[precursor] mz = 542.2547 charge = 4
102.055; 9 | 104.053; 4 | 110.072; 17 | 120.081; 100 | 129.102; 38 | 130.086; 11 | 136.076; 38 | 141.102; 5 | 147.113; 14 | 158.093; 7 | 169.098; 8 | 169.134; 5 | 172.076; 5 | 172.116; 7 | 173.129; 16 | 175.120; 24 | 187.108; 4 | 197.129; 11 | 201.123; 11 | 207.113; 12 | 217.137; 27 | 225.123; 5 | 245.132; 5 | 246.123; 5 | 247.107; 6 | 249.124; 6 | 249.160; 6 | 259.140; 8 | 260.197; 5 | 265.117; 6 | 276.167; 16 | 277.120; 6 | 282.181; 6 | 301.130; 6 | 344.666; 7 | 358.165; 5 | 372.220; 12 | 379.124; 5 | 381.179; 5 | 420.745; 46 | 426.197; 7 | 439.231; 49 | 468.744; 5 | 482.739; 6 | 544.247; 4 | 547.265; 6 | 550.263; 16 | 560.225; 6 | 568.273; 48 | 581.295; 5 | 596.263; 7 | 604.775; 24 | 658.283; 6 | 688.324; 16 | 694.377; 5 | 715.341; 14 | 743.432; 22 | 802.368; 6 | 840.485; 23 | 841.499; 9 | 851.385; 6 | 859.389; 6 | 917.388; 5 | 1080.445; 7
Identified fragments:
102.055,E immonium
110.072,H immonium
120.081,F immonium
136.076,Y immonium
158.093,y1-17
175.120,y1
247.107,int(YT-18)
249.124,int(FE-28)
259.140,y2-17
265.117,int(YT)
276.167,y2
277.120,int(FE)
301.130,int(HY)
344.666,b5^2+
426.197,b6^2+
439.231,y3
482.739,b7^2+
547.265,b8^2+
550.263,y4-18
568.273,y4
596.263,b9-17^2+
604.775,b9^2+
688.324,b5
715.341,y5
802.368,y6
851.385,b6
859.389,y7
Candidate: KYC(+57.02)VHYLEDVGSFEYTR 0.99
Mods: carbamidomethylation on C3; Elemental formula: C98H140N24O30S; Mass error: +0.4 ppm; Backbone bonds with an ion: 12 of 16; Species: Homo sapiens; Residues the ladder does not order: K1-H5

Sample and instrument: The sample is from Homo sapiens. Protease for the digest: trypsin. Fragmentation mode: HCD.